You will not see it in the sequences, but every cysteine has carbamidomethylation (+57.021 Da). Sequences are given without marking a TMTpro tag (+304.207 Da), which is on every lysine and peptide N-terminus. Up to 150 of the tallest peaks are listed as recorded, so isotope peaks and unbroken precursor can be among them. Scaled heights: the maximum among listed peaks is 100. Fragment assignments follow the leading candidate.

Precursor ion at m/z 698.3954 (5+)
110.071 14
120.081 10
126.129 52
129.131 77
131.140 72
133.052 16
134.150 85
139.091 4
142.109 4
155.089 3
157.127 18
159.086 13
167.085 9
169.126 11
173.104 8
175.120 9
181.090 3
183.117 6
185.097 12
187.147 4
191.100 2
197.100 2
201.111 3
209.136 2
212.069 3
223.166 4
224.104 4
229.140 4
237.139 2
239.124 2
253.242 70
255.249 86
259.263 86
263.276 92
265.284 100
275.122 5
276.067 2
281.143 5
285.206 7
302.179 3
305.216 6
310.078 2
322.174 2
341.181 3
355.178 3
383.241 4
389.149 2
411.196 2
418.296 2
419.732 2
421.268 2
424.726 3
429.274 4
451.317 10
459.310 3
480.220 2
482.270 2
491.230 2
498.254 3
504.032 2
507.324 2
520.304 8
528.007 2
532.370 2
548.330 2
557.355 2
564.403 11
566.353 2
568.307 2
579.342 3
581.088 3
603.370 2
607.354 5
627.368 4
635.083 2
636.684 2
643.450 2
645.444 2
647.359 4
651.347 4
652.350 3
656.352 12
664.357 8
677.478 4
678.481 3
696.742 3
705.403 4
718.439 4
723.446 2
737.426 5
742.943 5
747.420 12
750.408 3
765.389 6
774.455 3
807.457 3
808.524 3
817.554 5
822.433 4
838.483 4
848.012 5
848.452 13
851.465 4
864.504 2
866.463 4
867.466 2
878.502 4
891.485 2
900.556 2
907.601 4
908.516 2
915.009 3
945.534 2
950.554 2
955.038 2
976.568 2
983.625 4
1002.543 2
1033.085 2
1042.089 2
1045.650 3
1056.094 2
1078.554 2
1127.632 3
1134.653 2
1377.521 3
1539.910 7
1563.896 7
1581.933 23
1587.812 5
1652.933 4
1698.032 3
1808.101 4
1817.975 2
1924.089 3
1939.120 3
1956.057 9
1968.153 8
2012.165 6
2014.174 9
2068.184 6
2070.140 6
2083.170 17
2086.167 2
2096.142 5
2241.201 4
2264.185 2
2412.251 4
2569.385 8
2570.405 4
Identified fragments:
| m/z | ion |
|---|---|
| 175.120 | y1 +R |
| 817.554 | y4 +KPL |
| 742.943 | y10(2+) |
| 1581.933 | y11 +P |
| 848.012 | y12(2+) +L |
| 1808.101 | y13 +I |
| 603.370 | y13(3+) |
| 1968.153 | y14 +C |
| 2083.170 | y15 +D |
| 1042.089 | y15(2+) |
| 908.516 | y21(3+) |
| 520.304 | b3 +GSA |
| 664.357 | b5 +SG |
| 866.463 | b7 +TT |
| 1033.085 | y15-H2O(2+) |
| 848.452 | b7-H2O |
| 421.268 | a2 |
| 305.216 | intact tag |
| 126.129 | reporter |
| 129.131 | reporter |
| 131.140 | reporter |
| 134.150 | reporter |
| 867.466 | b7 iso1 |
Top candidate: GSASGTTLLEALDCILPPTRPTDKPLR (90%)
Formula: C140[13C]14H261N37[15N]4O47S; Calculated mass: 3486.9365 Da; Explained intensity: 30%; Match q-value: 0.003; Precursor neutral mass: 3486.941 Da

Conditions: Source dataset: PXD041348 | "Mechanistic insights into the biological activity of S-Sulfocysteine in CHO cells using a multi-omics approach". Sample from Cricetulus griseus. Conditions of this sample: run type: fraction series; strain: CHO-K1 GS; material: cells; extract: tryptic peptides, high pH reversed-phase fraction; fraction: fraction 4. enzyme=trypsin. Acquired on timsTOF Pro.